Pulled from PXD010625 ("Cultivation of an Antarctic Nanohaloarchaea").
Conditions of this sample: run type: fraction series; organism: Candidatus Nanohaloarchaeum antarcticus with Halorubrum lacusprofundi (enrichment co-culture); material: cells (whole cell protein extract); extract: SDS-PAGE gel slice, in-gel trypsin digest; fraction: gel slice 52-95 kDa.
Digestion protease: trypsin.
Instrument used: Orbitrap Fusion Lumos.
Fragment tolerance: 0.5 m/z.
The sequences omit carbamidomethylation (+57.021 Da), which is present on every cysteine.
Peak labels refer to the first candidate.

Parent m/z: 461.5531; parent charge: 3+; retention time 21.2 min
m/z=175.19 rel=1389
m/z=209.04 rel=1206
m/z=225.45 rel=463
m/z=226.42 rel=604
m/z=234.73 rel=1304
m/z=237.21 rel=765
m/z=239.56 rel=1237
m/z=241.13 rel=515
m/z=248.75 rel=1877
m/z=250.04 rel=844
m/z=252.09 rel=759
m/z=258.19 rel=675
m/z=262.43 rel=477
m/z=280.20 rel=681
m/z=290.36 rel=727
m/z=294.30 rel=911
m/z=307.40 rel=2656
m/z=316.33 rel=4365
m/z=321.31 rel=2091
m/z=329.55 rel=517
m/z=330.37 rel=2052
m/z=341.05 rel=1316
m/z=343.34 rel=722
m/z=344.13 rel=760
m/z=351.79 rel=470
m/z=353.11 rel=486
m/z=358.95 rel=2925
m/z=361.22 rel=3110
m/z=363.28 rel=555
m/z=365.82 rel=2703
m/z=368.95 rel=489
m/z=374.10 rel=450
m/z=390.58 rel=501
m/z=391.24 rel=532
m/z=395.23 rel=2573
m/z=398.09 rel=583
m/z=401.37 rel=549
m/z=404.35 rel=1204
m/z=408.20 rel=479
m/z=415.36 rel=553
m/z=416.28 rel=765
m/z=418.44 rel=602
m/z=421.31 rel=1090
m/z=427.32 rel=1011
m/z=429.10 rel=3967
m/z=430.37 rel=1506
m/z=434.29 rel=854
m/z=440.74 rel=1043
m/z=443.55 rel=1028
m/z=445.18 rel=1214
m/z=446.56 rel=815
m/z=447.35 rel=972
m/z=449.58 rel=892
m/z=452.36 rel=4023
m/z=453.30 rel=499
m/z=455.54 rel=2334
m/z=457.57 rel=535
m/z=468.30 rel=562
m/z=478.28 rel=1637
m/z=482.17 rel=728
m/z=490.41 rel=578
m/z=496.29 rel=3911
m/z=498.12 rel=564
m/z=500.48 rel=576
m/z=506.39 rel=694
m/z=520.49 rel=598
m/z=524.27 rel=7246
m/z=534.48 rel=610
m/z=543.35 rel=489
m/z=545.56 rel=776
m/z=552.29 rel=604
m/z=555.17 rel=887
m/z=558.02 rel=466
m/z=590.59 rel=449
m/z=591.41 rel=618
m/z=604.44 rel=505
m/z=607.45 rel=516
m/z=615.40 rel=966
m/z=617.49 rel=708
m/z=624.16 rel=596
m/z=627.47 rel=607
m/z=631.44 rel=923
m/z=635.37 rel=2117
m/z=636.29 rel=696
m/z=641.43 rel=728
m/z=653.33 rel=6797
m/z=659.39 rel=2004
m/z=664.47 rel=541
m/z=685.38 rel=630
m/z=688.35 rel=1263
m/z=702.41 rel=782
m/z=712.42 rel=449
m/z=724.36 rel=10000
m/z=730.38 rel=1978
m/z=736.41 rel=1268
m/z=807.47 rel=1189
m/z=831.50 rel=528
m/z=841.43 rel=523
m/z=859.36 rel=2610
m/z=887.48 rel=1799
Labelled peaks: {"y1 +R": 175.19, "y3 +AD": 361.22, "y4 +Y": 524.27, "y5 +E": 653.33, "y6 +A": 724.36, "y7 +Y": 887.48, "b2 +TR": 258.19, "b3 +H": 395.23, "b4 +T": 496.29, "b4²⁺": 248.75, "b5 +Y": 659.39, "b5²⁺": 330.37, "b6 +A": 730.38, "b6²⁺": 365.82, "b7 +E": 859.36, "b7²⁺": 430.37, "b2-NH3": 241.13, "b4-H2O": 478.28, "b5-H2O²⁺": 321.31, "b6-H2O": 712.42, "b7-H2O²⁺": 421.31, "prec-H2O³⁺": 455.54}
Assignment: TRHTYAEYADR (confident)
Modifications: none
Formula: C59H87N19O20
Calculated monoisotopic mass: 1381.6375 Da
Precursor mass error: -0.0 ppm
Backbone bonds with an ion: 8 of 10
Neutral mass: 1381.637 Da